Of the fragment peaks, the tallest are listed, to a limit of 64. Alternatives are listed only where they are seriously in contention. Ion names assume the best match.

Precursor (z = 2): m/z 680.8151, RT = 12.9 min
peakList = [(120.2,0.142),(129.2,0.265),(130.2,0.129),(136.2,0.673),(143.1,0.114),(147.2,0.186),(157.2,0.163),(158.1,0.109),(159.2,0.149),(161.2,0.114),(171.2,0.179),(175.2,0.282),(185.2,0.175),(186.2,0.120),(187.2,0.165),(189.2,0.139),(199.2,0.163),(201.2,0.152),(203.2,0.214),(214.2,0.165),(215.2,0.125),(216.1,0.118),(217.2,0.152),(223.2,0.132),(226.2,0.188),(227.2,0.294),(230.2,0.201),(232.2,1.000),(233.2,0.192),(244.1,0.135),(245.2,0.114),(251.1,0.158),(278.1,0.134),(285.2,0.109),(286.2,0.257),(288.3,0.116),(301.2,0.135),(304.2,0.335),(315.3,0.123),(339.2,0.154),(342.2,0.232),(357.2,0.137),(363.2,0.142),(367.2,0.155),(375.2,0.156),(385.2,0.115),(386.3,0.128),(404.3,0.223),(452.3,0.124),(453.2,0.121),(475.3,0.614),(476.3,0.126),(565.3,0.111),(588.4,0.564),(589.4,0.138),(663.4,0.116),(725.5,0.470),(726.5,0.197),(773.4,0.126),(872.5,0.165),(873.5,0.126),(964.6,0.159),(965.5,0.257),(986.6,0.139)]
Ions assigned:
* 232.2 = y2
* 475.3 = y5
* 588.4 = y6
* 725.5 = y7
* 304.2 = b3
* 175.2 = y1
* 286.2 = b3-H2O
* 404.3 = y4
* 726.5 = y7+i
* 171.2 = b2-H2O
* 214.2 = y2-H2O
* 872.5 = y8
* 157.2 = y1-H2O
* 375.2 = b4
* 120.2 = immonium F
* 189.2 = b2
* 986.6 = y9
* 589.4 = y6+i
* 357.2 = b4-H2O
* 386.3 = y4-H2O
* 476.3 = y5+i
* 773.4 = b7
* 161.2 = a2
Matches:
* STDANFHIAGDGR, probability 0.99
Molecular formula: C56H85N19O21
Theoretical neutral mass: 1359.6167 Da
Error: -0.8 ppm
Share of listed intensity explained: 47%
Backbone bonds with an ion: 10 of 12
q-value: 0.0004
Source protein: Integrin beta (LOC724950, A0A7M7M1H3)
Species: Apis mellifera
Precursor neutral mass: 1359.616 Da

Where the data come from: Biological source: Apis mellifera. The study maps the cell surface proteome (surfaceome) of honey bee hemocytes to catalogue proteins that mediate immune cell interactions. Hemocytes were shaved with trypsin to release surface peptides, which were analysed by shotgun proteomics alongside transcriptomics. Experimental condition: material: hemocytes; extract: cell-surface tryptic shaving peptides. The proteins had been digested by trypsin. MS/MS on Orbitrap Exploris 240, fragmentation by HCD. Fragment masses are of low resolution, good to about 0.5 m/z.